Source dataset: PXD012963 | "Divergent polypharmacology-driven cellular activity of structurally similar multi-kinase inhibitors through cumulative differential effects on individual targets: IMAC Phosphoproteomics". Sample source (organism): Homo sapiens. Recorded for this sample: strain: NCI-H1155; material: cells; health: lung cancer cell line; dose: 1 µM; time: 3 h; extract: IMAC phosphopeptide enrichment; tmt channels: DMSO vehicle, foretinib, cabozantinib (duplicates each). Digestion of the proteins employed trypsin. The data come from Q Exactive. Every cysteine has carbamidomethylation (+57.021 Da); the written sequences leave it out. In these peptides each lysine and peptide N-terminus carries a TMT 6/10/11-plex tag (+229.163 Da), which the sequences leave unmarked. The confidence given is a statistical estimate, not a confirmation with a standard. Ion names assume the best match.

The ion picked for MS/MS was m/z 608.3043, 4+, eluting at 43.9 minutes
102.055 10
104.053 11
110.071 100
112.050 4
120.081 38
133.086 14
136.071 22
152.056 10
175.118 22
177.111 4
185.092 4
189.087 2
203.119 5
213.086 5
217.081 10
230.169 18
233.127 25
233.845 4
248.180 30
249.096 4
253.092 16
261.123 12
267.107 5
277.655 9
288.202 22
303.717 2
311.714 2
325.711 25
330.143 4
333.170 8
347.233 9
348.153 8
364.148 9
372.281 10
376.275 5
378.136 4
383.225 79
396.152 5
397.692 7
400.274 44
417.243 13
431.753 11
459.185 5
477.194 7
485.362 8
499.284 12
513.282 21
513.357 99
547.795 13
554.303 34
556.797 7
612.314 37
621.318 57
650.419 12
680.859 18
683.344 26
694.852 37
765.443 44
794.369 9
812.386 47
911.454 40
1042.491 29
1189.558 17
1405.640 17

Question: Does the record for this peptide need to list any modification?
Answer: No, nothing to report.

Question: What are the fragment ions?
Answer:
m/z 110.071: imm. H
m/z 513.357: b3
m/z 383.225: b5^2+
m/z 621.318: b9^2+
m/z 812.386: y6
m/z 400.274: b2
m/z 765.443: b5
m/z 911.454: y7
m/z 120.081: imm. F
m/z 694.852: b10^2+
m/z 612.314: b9-H2O^2+
m/z 554.303: y4
m/z 1042.491: y8
m/z 683.344: y5
m/z 233.127: internal-PY-CO
m/z 325.711: b4^2+
m/z 288.202: y2
m/z 175.118: y1
m/z 513.282: b7^2+
m/z 230.169: tag ion
m/z 1405.640: y11
m/z 1189.558: y9
m/z 253.092: internal-HD
m/z 417.243: y3
m/z 547.795: b8-H2O^2+
m/z 650.419: b4
m/z 261.123: internal-PY
m/z 104.053: imm. M
m/z 431.753: b6^2+
m/z 102.055: imm. E
m/z 217.081: internal-SE
m/z 372.281: a2
m/z 794.369: y6-H2O
m/z 364.148: internal-SEF
m/z 277.655: y4^2+
m/z 485.362: a3
m/z 348.153: internal-PYS
m/z 333.170: y5-H2O^2+
m/z 477.194: internal-PYSE
m/z 556.797: b8^2+
m/z 397.692: y6-H2O^2+
m/z 213.086: internal-DP
m/z 396.152: internal-EEH
m/z 267.107: internal-EH
m/z 378.136: internal-EEH-H2O
m/z 330.143: internal-PYS-H2O
m/z 185.092: internal-DP-CO
m/z 249.096: internal-EH-H2O
m/z 189.087: internal-SE-CO

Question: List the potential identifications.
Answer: GIIHDPYSEFMVEEHELR
Reliability: secure, 99%